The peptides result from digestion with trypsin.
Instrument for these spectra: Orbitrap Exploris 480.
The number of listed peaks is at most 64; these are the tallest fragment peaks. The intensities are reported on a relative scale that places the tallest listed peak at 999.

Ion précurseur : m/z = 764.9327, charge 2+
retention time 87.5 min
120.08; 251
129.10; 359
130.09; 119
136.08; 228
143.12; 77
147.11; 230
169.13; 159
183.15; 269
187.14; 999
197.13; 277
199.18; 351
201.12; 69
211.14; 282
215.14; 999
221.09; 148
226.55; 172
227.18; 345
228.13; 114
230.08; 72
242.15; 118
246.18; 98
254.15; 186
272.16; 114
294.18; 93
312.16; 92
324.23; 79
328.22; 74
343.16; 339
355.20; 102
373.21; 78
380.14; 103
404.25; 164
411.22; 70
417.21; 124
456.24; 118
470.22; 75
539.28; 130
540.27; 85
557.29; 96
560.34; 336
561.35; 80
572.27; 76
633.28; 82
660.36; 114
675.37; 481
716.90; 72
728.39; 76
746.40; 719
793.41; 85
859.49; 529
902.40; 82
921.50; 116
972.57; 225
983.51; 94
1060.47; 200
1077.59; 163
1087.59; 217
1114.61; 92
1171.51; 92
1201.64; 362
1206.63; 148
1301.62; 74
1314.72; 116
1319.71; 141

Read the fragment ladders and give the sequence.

The precursor has m/z 764.9327 and charge 2+, which gives a neutral mass of 1527.851 Da.

The y-ion series, read from the C-terminus, with a start of 19.018 (water plus a proton):
y1 147.11: +128.09 = K
y2 246.18: +99.07 = V
y4 404.25: +158.07 = a gap that may be A + S, or G + T (this step gives no order)
y? 560.34: +156.09 = a gap that may be R, or G + V (this step gives no order)
y? 675.37: +115.03 = a gap consistent with D
y? 746.40: +71.03 = A
y? 859.49: +113.09 = L/I
y? 972.57: +113.08 = L/I
y? 1087.59: +115.02 = D
y? 1201.64: +114.05 = N
y? 1314.72: +113.08 = L/I
Step from the final y ion to the whole peptide (MH+): 214.14 = a gap that may be L/I + T (this step gives no order)

b series, N-terminal end first, starting from the mass of a proton (1.007):
b2 215.14: +214.13 = a gap that may be L/I + T (this step gives no order)
b3 328.22: +113.08 = L/I
b5 557.29: +229.07 = a gap that may be D + N (this step gives no order)

These singly charged ions give only part of the sequence: [214.13]LNDLLA[115.03][156.09][158.07]VK. Mass does not tell L from I, so L stands for either.

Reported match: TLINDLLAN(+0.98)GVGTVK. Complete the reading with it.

Gap 214.13 -> TL (214.132)
Gap 115.03 -> N(+0.98) (115.027)
Gap 156.09 -> GV (156.090)
Gap 158.07 -> GT (158.069)
Total: 1527.851 Da calculated, 1527.851 Da from the precursor.

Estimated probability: 99%
Fragment annotation: 129.10 -> y(1)-H2O, 130.09 -> y(1)-NH3, 147.11 -> y(1), 187.14 -> a(2), 197.13 -> b(2)-H2O, 199.18 -> int(LI-CO), 201.12 -> int(TV), 215.14 -> b(2), 227.18 -> int(LI), 228.13 -> int(IN), 230.08 -> int(ND), 246.18 -> y(2), 328.22 -> b(3), 343.16 -> int(IND), 404.25 -> y(4), 456.24 -> int(LIND), 539.28 -> b(5)-H2O, 540.27 -> b(5)-NH3, 557.29 -> b(5), 560.34 -> y(6), 675.37 -> y(7), 728.39 -> y(8)-H2O, 746.40 -> y(8), 859.49 -> y(9), 972.57 -> y(10), 1087.59 -> y(11), 1201.64 -> y(12), 1314.72 -> y(13)